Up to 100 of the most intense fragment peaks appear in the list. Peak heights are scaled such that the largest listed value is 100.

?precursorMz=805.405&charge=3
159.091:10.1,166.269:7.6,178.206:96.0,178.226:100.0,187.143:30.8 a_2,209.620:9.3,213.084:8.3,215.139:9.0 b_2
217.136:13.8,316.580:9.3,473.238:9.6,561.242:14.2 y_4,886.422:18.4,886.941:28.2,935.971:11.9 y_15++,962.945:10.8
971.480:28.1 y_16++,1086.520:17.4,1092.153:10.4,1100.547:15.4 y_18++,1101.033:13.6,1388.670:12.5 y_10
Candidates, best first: {"TLEEAVGNIVK[GG]FLGMHPC[Carbamidomethyl]ER": 0.90}
Intensity explained: 25%
Cleavages seen: 5 of 19
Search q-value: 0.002
From protein: Coatomer subunit gamma-1 (COPG1, Q9Y678)
Protein positions: 796-815
Measured neutral mass: 2413.193 Da

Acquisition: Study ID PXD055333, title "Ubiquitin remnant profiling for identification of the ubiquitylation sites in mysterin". Organism(s): Homo sapiens. Protease: trypsin. Mass spectrometer Orbitrap Fusion Lumos, fragmentation HCD.